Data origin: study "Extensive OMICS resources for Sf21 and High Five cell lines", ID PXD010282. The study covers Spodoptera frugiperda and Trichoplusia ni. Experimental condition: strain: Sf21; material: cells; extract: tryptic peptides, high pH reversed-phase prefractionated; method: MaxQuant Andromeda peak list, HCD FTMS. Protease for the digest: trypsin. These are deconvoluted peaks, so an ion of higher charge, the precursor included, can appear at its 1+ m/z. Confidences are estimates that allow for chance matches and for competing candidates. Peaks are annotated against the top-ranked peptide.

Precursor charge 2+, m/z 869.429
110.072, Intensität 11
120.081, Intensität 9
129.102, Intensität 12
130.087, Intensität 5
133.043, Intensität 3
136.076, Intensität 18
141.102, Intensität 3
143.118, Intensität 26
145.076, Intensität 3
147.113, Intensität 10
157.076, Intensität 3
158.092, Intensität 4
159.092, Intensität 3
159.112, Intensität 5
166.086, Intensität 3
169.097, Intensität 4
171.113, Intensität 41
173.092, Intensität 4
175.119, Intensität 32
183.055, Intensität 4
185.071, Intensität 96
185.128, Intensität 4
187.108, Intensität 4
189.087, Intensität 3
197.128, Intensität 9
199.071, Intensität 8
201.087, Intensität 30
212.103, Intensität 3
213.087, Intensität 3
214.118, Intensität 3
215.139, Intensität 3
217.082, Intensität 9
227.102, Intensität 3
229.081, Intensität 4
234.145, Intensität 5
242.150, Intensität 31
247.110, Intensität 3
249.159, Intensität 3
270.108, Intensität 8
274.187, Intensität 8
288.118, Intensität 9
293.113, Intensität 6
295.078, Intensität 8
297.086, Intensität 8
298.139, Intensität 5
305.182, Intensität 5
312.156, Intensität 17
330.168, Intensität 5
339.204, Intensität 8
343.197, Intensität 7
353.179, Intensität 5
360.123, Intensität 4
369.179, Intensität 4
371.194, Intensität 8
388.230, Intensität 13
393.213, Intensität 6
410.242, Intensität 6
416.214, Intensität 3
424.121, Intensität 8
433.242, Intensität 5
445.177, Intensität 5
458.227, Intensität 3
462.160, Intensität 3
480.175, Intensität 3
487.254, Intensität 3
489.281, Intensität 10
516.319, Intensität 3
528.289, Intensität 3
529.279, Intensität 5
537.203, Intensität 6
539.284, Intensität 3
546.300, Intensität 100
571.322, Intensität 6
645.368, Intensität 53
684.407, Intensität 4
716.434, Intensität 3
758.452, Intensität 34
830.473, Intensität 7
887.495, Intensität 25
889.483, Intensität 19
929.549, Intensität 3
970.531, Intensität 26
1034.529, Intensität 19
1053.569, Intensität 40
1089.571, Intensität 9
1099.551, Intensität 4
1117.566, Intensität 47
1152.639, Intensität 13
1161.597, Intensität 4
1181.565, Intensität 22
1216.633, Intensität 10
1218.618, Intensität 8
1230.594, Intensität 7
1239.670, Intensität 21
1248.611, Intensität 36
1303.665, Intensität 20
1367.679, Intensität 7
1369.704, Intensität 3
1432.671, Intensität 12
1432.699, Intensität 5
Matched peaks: 143.118: a2, 158.092: y1-NH3, 171.113: b2, 175.119: y1, 242.150: b3, 270.108: int. AES-H2O, 274.187: y2, 288.118: int. AES, 343.197: a4, 353.179: b4-H2O, 371.194: b4, 388.230: y3, 424.121: int. M(ox)M(ox)E, 458.227: b5, 489.281: y4, 528.289: y5-H2O, 529.279: y5-NH3, 537.203: int. M(ox)M(ox)EL, 539.284: b6-H2O, 546.300: y5, 645.368: y6, 758.452: y7, 887.495: y8, 970.531: y9-CH4SO, 1034.529: y9, 1117.566: y10-CH4SO, 1181.565: y10, 1216.633: y11-CH4SO, 1303.665: y12-CH4SO
Suggested sequence: GLAESVM(ox)M(ox)ELVGTNVR, probability 99%
Chemical formula: C71H124N20O26S2
Share of listed intensity explained: 49%
Backbone bonds with an ion: 14 of 15
Observed mass: 1736.843 Da
Residues the ladder does not order: G1-L2